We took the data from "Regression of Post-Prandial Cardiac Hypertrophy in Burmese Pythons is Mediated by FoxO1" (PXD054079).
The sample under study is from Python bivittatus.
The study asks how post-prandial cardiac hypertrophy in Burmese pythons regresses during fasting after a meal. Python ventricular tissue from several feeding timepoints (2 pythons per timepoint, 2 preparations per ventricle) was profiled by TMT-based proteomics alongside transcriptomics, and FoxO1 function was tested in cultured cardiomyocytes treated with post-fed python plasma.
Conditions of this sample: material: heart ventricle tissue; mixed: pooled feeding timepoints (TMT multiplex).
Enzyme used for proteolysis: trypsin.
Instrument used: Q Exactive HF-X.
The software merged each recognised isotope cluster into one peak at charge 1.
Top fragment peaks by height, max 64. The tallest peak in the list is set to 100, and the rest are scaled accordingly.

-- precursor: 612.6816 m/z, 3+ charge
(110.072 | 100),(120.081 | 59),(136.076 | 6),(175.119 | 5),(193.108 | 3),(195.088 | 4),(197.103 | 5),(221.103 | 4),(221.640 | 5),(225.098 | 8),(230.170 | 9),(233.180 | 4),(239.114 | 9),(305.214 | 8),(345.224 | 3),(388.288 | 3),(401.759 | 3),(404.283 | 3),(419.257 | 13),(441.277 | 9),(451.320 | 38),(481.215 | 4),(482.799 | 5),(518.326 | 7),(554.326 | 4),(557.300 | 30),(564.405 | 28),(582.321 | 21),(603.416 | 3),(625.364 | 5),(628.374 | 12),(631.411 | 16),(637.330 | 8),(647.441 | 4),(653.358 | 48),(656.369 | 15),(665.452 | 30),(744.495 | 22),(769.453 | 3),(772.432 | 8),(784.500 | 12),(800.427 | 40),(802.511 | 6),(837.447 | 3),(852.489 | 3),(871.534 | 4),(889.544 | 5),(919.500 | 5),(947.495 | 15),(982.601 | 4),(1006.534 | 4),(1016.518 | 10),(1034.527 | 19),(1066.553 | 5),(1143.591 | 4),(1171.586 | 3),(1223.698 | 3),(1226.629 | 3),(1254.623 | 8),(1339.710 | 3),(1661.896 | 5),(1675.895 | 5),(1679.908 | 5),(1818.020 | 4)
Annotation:
| m/z | ion |
|---|---|
| 451.320 | y1 +K(tmtpro) |
| 564.405 | y2 +I |
| 665.452 | y3 +T |
| 802.511 | y4 +H |
| 401.759 | y4++ |
| 889.544 | y5 +S |
| 419.257 | b1 +(tmtpro)-N |
| 582.321 | b2 +Y |
| 653.358 | b3 +A |
| 800.427 | b4 +F |
| 947.495 | b5 +F |
| 1034.527 | b6 +S |
| 1171.586 | b7 +H |
| 647.441 | y3-H2O |
| 784.500 | y4-H2O |
| 871.534 | y5-H2O |
| 1016.518 | b6-H2O |
| 1254.623 | b8-H2O |
| 554.326 | a2 |
| 625.364 | a3 |
| 772.432 | a4 |
| 919.500 | a5 |
| 1006.534 | a6 |
| 1143.591 | a7 |
| 197.103 | SH-CO internal |
| 221.103 | HT-H2O internal |
| 225.098 | SH internal |
| 239.114 | HT internal |
| 110.072 | imm H |
| 120.081 | imm F |
| 136.076 | imm Y |
| 305.214 | intact tag |
Assignment: (tmtpro)-NYAFFSHTIK(tmtpro)
Conf.: 0.99
Also possible: none
Modified residues: a TMTpro tag on the N-terminus and a TMTpro tag on K10
Formula: C75[13C]14H132N16[15N]4O21
Calculated mass: 1835.0227 Da
Intensity explained: 71%
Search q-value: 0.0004
Taxon: Python bivittatus
Precursor neutral mass: 1835.023 Da